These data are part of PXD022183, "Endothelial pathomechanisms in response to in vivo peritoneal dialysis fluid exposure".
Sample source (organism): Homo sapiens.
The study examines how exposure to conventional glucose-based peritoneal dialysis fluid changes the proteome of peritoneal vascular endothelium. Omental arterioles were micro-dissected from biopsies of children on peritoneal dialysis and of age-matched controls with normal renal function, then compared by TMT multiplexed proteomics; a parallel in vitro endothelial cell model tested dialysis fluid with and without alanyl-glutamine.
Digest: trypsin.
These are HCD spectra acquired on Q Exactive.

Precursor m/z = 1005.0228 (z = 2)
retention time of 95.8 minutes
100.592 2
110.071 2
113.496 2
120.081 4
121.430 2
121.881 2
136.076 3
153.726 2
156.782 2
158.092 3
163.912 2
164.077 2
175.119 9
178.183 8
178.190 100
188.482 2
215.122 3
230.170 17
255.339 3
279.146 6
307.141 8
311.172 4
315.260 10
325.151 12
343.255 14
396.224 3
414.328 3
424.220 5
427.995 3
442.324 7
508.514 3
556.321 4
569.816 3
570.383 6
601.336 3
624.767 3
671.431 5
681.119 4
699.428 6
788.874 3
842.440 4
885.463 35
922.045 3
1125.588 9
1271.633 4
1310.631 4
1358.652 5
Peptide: [TMT6plex]-IVQEFYDPMTPVNAR
Conf.: firm
Chemical formula: C88[13C]4H142N21[15N]O26S
Monoisotopic mass: 2008.0291 Da
Error: +1.0 ppm
Bond coverage: 7 of 14
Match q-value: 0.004
Source protein: Claudin-1 (CLDN1, O95832)
Residues: 144-158
Species: Homo sapiens
Neutral mass: 2008.031 Da
Stretches of unproven order: F5-D7, P8-T10, P11-A14
Peak identities: [(120.08, "imm F"), (136.08, "imm Y"), (158.09, "y1-NH3"), (175.12, "y1"), (230.17, "whole tag"), (311.17, "internal-PVN"), (315.26, "a1"), (343.26, "b1"), (414.33, "a2"), (442.32, "b2"), (556.32, "y5"), (570.38, "b3"), (671.43, "a4"), (699.43, "b4"), (885.46, "y8"), (1310.63, "y11")]